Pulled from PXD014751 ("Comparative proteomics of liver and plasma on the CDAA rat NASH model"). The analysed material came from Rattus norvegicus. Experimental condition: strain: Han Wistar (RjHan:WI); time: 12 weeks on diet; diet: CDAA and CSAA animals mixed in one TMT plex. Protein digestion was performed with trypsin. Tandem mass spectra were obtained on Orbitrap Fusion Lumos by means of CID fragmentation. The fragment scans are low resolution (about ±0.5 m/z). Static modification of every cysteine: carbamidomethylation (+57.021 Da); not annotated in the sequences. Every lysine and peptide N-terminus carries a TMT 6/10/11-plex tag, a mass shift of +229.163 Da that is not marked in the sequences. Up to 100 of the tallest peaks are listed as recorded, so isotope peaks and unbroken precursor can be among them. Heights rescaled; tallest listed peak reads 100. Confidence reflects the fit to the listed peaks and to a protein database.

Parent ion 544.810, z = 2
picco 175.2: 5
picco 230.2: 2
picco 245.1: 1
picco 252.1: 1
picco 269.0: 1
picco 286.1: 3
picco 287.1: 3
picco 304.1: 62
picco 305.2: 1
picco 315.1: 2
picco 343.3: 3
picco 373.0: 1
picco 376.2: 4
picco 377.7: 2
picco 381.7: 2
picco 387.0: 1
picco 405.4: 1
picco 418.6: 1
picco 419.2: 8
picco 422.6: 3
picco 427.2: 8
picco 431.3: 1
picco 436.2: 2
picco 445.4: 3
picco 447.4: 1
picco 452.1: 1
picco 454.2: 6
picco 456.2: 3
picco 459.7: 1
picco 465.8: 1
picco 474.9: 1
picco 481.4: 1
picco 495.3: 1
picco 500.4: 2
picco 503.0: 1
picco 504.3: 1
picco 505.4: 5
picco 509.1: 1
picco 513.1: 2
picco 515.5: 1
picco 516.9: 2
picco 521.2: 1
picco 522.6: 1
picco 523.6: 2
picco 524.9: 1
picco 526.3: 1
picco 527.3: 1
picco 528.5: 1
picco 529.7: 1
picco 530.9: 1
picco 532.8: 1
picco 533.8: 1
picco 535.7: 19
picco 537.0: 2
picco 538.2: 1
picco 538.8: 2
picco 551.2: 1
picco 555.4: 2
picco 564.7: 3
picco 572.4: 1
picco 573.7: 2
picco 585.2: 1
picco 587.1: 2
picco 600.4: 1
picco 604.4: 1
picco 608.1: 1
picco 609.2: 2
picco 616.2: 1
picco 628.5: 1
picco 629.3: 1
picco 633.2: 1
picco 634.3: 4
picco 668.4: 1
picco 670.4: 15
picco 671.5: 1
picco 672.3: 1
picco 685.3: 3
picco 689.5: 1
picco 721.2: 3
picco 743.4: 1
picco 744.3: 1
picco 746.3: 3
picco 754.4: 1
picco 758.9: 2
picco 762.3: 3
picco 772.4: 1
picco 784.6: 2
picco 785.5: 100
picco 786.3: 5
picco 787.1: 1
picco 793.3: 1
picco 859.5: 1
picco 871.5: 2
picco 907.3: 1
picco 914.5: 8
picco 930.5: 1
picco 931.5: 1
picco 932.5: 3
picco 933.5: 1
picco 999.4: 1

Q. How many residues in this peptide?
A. Peptide length = 7 residues.

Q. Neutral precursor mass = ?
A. 1087.605 Da; that is (m/z − 1.00728) times 2.

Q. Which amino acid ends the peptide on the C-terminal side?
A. R = arginine.

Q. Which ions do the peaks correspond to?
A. 175.2 = y1; 304.1 = y2; 419.2 = y3; 746.3 = y6; 343.3 = b1; 456.2 = b2; 555.4 = b3; 670.4 = b4; 785.5 = b5; 914.5 = b6; 286.1 = y2-H2O; 535.7 = precursor-H2O(2+); 671.5 = b4 M+1; 786.3 = b5 M+1

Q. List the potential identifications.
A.
1. LLVDDER | 0.99